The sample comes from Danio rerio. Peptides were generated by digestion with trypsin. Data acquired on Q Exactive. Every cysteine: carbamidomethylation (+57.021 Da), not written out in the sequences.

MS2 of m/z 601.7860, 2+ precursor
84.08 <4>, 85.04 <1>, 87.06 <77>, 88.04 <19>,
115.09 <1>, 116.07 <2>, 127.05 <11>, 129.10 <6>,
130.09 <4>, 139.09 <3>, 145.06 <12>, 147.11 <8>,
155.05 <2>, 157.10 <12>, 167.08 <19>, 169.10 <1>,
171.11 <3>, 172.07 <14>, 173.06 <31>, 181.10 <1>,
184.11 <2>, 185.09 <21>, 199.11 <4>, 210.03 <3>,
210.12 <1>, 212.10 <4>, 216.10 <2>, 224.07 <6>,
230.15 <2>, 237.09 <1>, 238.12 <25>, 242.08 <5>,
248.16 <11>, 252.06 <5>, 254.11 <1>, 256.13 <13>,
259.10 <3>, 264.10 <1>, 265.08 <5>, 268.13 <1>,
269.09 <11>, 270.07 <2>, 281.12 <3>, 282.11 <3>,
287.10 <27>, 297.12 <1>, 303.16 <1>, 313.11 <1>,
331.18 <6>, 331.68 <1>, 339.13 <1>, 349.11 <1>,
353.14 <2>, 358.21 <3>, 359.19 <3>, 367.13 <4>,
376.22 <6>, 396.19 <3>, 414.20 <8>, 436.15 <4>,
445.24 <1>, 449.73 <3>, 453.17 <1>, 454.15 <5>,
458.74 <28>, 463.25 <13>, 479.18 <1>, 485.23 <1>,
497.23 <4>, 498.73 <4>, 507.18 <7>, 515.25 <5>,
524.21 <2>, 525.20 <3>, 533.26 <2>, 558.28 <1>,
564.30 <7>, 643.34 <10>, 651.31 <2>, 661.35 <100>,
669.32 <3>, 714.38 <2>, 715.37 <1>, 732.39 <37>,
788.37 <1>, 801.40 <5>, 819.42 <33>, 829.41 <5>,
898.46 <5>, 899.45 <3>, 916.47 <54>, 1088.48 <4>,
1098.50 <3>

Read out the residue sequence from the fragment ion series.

Given a precursor m/z of 601.7860 and a charge of 2+, the neutral mass equals 1201.557 Da.

The y ions, taken from the C-terminus, build up from water plus a proton (19.018):
y1 147.11: +128.09 = K
y2 248.16: +101.05 = T
y3 376.22: +128.06 = Q
y4 463.25: +87.03 = S
y5 564.30: +101.05 = T
y6 661.35: +97.05 = P
y7 732.39: +71.04 = A
y8 819.42: +87.03 = S
y9 916.47: +97.05 = P
From the final y ion to the whole peptide (MH+): 286.09 = a gap (residues unknown)

Take a proton (1.007) as the start and read the b series from the N-terminus:
b2 173.06: +172.05 = a gap that fits D + G (order open)
b3 287.10: +114.04 = N

Putting the steps together: [172.05 Da]NPSAPTSQTK. This is not a full sequence.

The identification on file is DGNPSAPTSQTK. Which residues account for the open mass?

172.05 = DG (calculated 172.048)
Its calculated mass is 1201.557 Da, and the precursor gives 1201.557.

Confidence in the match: 99%
Identified fragments: {"147.11": "y1 +K", "248.16": "y2 +T", "376.22": "y3 +Q", "463.25": "y4 +S", "564.30": "y5 +T", "661.35": "y6 +P", "331.18": "y6++", "732.39": "y7 +A", "819.42": "y8 +S", "916.47": "y9 +P", "458.74": "y9++", "173.06": "b2 +DG", "287.10": "b3 +N", "129.10": "y1-H2O", "130.09": "y1-NH3", "230.15": "y2-H2O", "358.21": "y3-H2O", "359.19": "y3-NH3", "445.24": "y4-H2O", "643.34": "y6-H2O", "714.38": "y7-H2O", "715.37": "y7-NH3", "801.40": "y8-H2O", "898.46": "y9-H2O", "899.45": "y9-NH3", "449.73": "y9-H2O++", "155.05": "b2-H2O", "269.09": "b3-H2O", "270.07": "b3-NH3", "367.13": "b4-NH3", "453.17": "b5-H2O", "454.15": "b5-NH3", "524.21": "b6-H2O", "525.20": "b6-NH3", "88.04": "a1", "145.06": "a2", "259.10": "a3", "157.10": "internal-PS-CO", "167.08": "internal-PS-H2O", "169.10": "internal-AP", "171.11": "internal-PT-CO", "172.07": "internal-GN", "181.10": "internal-PT-H2O", "184.11": "internal-NP-CO", "185.09": "internal-PS", "199.11": "internal-PT", "212.10": "internal-NP", "216.10": "internal-SQ", "238.12": "internal-PSA-H2O", "256.13": "internal-PSA", "414.20": "internal-PTSQ", "515.25": "internal-PTSQT", "84.08": "immonium K-NH3", "87.06": "immonium N"}